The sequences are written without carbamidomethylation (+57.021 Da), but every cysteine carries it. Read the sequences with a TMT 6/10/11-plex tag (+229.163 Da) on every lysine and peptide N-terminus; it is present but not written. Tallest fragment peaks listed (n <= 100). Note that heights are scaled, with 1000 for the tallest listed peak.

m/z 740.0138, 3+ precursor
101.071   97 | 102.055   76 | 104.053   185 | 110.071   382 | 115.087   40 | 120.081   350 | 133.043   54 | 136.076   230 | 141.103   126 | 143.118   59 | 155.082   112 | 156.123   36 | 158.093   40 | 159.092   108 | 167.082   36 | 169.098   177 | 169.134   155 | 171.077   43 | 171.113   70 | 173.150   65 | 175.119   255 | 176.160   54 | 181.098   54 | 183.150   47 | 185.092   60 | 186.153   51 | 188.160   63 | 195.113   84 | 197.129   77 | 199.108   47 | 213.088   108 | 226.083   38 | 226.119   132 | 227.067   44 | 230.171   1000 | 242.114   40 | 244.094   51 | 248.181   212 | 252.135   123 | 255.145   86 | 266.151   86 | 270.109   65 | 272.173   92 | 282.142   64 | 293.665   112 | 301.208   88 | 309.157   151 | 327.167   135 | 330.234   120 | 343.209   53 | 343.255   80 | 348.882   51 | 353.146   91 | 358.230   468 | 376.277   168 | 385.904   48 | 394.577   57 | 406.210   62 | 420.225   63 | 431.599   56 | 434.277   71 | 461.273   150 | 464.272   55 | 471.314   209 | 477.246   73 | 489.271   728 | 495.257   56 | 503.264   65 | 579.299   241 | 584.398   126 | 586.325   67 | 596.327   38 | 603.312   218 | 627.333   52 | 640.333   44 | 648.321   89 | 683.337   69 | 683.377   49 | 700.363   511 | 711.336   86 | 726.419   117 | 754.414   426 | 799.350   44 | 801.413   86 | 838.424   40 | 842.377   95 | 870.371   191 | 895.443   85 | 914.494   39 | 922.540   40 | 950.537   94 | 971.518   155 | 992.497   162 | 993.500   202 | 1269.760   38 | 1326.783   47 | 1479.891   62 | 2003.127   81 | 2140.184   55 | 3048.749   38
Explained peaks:
| m/z | ion |
|---|---|
| 230.171 | intact tag |
| 120.081 | imm(F) |
| 175.119 | y1 |
| 579.299 | b3 |
| 136.076 | imm(Y) |
| 993.500 | y9 13C |
| 870.371 | b5 |
| 104.053 | imm(M) |
| 992.497 | y9 |
| 101.071 | imm(Q) |
| 842.377 | a5 |
| 272.173 | y2 |
| 301.208 | b1 |
| 255.145 | y2-17 |
| 895.443 | y8 |
| 464.272 | b2 |
| 133.043 | imm(C(cam)) |
| 343.209 | y3 |
| 158.093 | y1-17 |
| 838.424 | y7 |
Top candidate: AYDCMLQDPGSFNFAPR
Conf.: near certain, 99%
Molecular formula: C95[13C]4H145N24[15N]O29S2; Bond coverage: 10 of 16; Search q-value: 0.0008; Species: Homo sapiens; Measured neutral mass: 2217.020 Da; Order not fixed by the main ion series: C4-M5, L6-D8, S11-F14

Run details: Derived from Homo sapiens. Sample details: strain: iPSC line with NKX2-1 GFP and SFTPC tdTomato reporters; material: iPSC-derived alveolar epithelial type 2 cells; genotype: doxycycline-inducible KRAS G12D in AAVS1; extract: whole proteome; tmt mix: doxycycline vs vehicle. Protein cleavage by trypsin. Instrument for these spectra: Q Exactive HF-X. Note that fragments of known charge are reported as if singly charged.